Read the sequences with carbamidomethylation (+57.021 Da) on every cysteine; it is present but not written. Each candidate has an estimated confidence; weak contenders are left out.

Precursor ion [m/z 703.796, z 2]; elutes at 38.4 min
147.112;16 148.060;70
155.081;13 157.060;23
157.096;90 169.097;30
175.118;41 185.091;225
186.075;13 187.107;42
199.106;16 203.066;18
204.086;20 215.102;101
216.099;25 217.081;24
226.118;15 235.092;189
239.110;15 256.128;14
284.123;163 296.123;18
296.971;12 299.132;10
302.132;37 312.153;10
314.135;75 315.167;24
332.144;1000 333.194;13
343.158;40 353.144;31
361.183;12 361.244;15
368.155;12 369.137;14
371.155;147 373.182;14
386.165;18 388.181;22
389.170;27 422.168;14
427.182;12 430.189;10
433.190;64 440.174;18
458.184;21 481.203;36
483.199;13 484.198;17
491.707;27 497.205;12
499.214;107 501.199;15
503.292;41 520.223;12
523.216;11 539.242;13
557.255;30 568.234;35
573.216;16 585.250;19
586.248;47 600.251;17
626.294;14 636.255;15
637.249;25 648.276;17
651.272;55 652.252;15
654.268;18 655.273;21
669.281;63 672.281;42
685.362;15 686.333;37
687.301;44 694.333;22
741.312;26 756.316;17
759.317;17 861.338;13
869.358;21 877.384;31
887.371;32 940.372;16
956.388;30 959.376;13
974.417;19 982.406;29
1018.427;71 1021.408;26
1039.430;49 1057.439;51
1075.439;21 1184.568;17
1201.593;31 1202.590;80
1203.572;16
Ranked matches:
  VDSSPADSQSTPSE (very strong, 99%)
Theoretical neutral mass: 1405.5845 Da
Matched intensity: 67%
Protein: TIP41-like protein (Tiprl, A0A3L7HK70)
Residues: 258-271
Species: Cricetulus griseus
Stretches of unproven order: V1-D2, P5-A6
Annotated peaks: 332.144 is y(3) | 185.091 is internal SP | 235.092 is y(2) | 284.123 is b(3)-H2O | 371.155 is b(4)-H2O | 499.214 is internal PADSQ | 215.102 is b(2) | 157.096 is internal SP-CO | 314.135 is y(3)-H2O | 1018.427 is y(10) | 148.060 is y(1) | 433.190 is y(4) | 1057.439 is b(11)-H2O | 586.248 is internal PADSQS | 187.107 is a(2) | 672.281 is b(7) | 343.158 is internal SSPA | 302.132 is b(3) | 887.371 is b(9) | 557.255 is b(6) | 169.097 is internal PA | 956.388 is b(10)-H2O | 389.170 is b(4) | 216.099 is internal SQ | 217.081 is y(2)-H2O | 1075.439 is b(11) | 869.358 is b(9)-H2O | 203.066 is internal DS | 654.268 is b(7)-H2O | 648.276 is y(6) | 759.317 is b(8) | 199.106 is internal TP | 256.128 is internal SPA | 539.242 is b(6)-H2O | 520.223 is y(5)

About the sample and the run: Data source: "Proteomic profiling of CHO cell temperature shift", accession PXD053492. Sample: Cricetulus griseus. Conditions of this sample: strain: CHO-K1 (monoclonal antibody producing); material: cells; medium: SFM-II; treatment: temperature shift to 31 °C. Proteolysis: trypsin. MS/MS on Orbitrap Eclipse, fragmentation by HCD.